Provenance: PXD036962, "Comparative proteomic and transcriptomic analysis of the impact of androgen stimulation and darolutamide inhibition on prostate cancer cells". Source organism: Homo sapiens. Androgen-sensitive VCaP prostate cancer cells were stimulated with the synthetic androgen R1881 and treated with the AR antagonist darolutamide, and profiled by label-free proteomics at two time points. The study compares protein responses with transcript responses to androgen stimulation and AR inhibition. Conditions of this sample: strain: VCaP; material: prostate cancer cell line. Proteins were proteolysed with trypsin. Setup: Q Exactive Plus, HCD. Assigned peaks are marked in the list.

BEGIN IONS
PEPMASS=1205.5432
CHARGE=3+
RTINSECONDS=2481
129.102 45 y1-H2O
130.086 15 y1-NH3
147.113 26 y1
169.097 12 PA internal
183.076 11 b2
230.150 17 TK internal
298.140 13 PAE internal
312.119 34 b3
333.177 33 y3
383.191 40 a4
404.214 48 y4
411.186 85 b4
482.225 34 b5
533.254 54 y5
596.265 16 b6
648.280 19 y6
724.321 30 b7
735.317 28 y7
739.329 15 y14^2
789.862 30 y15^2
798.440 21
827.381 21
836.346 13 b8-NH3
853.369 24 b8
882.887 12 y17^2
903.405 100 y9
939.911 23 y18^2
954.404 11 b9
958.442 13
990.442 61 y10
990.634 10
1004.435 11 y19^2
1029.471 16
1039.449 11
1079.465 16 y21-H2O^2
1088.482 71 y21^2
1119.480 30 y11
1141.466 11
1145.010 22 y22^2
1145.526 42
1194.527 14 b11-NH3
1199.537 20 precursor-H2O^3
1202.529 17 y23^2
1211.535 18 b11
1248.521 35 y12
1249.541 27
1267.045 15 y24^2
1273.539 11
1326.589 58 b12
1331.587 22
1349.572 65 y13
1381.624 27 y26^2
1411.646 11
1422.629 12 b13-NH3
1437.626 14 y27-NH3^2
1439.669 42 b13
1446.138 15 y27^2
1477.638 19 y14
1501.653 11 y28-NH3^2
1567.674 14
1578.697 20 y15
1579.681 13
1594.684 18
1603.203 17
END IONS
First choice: (pyro)-QAEVANQETKEDLPAENGETKTEESPASDEAGEK (high)
Modified residues: cyclisation to pyroglutamate on the N-terminus; Theoretical neutral mass: 3613.6027 Da; Mass error: +1.4 ppm; Share of listed intensity explained: 83%; Bond coverage: 28 of 33; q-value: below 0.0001; Source protein: Non-histone chromosomal protein HMG-14 (HMGN1, P05114); Observed mass: 3613.608 Da; Order not fixed by the main ion series: Q1-A2, P14-A15, G18-E19, P26-A27, G32-E33